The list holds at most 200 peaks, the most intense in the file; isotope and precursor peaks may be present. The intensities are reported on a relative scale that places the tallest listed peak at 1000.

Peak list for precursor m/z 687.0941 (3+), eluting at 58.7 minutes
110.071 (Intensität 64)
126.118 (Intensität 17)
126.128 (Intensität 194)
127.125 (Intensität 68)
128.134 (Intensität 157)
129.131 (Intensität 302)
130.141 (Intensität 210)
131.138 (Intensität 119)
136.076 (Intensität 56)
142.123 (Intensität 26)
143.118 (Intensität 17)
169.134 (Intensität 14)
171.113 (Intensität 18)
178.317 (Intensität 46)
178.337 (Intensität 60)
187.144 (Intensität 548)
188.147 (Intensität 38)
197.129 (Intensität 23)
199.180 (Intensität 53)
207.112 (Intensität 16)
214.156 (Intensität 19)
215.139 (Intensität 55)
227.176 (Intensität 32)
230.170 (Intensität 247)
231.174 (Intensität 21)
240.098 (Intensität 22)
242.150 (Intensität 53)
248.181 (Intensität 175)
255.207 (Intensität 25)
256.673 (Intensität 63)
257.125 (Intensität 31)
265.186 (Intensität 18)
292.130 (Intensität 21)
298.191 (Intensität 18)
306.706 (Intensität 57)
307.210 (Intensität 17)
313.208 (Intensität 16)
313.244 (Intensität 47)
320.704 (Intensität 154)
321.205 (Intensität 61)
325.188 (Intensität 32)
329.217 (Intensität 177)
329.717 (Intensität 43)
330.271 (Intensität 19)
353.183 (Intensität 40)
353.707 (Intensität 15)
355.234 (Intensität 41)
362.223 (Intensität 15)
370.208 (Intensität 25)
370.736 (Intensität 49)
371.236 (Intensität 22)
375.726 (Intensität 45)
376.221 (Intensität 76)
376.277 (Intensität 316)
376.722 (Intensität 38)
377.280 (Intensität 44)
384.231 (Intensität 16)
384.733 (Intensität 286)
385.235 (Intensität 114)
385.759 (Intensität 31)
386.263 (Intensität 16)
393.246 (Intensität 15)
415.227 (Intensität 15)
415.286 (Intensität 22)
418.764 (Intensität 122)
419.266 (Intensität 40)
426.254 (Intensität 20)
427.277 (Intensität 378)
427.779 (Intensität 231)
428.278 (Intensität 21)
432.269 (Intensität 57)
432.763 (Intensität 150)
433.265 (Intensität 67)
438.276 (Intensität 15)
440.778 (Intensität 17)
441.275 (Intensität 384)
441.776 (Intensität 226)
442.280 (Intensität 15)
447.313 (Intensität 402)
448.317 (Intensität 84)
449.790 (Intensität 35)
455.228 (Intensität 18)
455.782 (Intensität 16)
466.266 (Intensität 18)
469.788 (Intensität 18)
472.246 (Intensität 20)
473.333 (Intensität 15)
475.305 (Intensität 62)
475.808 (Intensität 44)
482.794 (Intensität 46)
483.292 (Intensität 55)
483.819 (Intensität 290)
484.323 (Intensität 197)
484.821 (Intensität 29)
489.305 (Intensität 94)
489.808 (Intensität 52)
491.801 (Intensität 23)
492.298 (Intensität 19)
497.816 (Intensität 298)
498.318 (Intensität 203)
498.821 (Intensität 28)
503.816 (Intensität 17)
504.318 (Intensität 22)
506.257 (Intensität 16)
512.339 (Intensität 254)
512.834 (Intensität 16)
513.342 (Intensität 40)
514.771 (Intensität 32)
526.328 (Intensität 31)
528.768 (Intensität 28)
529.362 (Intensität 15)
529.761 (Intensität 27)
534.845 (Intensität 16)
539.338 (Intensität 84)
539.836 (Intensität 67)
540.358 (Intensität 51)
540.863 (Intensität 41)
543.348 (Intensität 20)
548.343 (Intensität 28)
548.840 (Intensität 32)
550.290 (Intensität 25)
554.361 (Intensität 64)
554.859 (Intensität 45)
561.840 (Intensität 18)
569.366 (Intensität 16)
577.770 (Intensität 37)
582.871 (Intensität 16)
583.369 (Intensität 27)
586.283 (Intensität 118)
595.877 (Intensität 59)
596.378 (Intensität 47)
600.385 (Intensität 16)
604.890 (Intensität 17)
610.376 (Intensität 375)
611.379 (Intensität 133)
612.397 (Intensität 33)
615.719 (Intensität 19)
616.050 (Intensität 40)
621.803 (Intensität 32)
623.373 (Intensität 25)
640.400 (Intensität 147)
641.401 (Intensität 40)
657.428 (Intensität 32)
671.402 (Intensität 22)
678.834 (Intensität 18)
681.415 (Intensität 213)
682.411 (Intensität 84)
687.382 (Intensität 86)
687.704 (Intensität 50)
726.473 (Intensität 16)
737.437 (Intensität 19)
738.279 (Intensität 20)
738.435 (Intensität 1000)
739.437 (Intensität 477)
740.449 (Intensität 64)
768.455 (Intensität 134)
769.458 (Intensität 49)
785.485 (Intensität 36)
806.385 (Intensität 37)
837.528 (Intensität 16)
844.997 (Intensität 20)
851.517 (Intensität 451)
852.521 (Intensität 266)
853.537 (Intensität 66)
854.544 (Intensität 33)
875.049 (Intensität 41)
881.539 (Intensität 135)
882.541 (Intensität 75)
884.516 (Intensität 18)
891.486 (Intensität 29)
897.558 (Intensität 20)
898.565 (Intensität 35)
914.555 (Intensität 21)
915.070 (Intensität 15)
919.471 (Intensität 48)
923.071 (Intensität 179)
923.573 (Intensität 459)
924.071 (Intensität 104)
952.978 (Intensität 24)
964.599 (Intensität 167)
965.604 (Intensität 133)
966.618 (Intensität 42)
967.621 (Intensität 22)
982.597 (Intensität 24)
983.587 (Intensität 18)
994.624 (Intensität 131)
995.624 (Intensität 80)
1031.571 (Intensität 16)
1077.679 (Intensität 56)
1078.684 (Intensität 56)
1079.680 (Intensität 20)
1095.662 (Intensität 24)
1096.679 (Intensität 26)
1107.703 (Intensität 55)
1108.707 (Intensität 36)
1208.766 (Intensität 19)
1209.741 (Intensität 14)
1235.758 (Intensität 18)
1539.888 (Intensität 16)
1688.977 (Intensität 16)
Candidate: TIPGK[TMT6plex]QQLLIGAYAK[TMT6plex] (prob. 99%)
Mods: a TMT 6/10/11-plex tag on K5 and a TMT 6/10/11-plex tag on K15
Mass error: -0.1 ppm
Matched intensity: 53%
Bonds covered: 11 of 14
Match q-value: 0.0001
Organism: Homo sapiens
Fragment matches: 376.277: y(1); 447.313: y(2); 610.376: y(3); 681.415: y(4); 738.435: y(5); 851.517: y(6); 964.599: y(7); 1077.679: y(8); 539.338: y(8)²⁺; 583.369: y(12)³⁺; 923.071: y(13)²⁺; 615.719: y(13)³⁺; 215.139: b(2); 726.473: b(5); 982.597: b(7); 491.801: b(7)²⁺; 1095.662: b(8); 548.343: b(8)²⁺; 1208.766: b(9); 604.890: b(9)²⁺; 837.528: y(11)-NH3²⁺; 914.555: y(13)-NH3²⁺; 197.129: b(2)-H2O; 418.764: b(6)-H2O²⁺; 482.794: b(7)-H2O²⁺; 483.292: b(7)-NH3²⁺; 595.877: b(9)-H2O²⁺; 187.144: a(2); 143.118: internal-IG-CO; 171.113: internal-IG; 199.180: internal-LL-CO; 214.156: internal-QL-CO; 227.176: internal-LL; 242.150: internal-QL; 257.125: internal-QQ; 292.130: internal-GAY; 355.234: internal-QLL; 370.208: internal-QQL; 415.286: internal-GK[TMT6plex]; 512.339: internal-PGK[TMT6plex]; 543.348: internal-GK[TMT6plex]Q; 640.400: internal-PGK[TMT6plex]Q; 671.402: internal-GK[TMT6plex]QQ; 768.455: internal-PGK[TMT6plex]QQ; 881.539: internal-PGK[TMT6plex]QQL; 136.076: immonium Y; 230.170: whole tag; 126.118: reporter; 126.128: reporter; 127.125: reporter; 128.134: reporter; 129.131: reporter; 130.141: reporter; 131.138: reporter; 188.147: a(2) 13C; 231.174: whole tag 13C; 377.280: y(1) 13C; 419.266: b(6)-H2O²⁺ 13C; 448.317: y(2) 13C; 492.298: b(7)²⁺ 13C; 513.342: internal-PGK[TMT6plex] 13C; 539.836: y(8)²⁺ 13C; 548.840: b(8)²⁺ 13C; 596.378: b(9)-H2O²⁺ 13C; 611.379: y(3) 13C; 616.050: y(13)³⁺ 13C; 641.401: internal-PGK[TMT6plex]Q 13C; 739.437: y(5) 13C; 769.458: internal-PGK[TMT6plex]QQ 13C; 852.521: y(6) 13C; 882.541: internal-PGK[TMT6plex]QQL 13C; 965.604: y(7) 13C; 1078.684: y(8) 13C; 1079.680: y(8) 13C2

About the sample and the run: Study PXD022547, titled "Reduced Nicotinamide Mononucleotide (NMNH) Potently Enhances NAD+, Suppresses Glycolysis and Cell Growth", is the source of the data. The sample was sourced from Homo sapiens. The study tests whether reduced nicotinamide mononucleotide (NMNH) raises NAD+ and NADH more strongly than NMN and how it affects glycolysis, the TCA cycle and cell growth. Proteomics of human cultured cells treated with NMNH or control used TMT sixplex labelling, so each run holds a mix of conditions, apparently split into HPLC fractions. Conditions of this sample: material: cultured cells. Proteins were proteolysed with trypsin. Acquisition details: instrument Orbitrap Fusion Lumos, fragmentation HCD.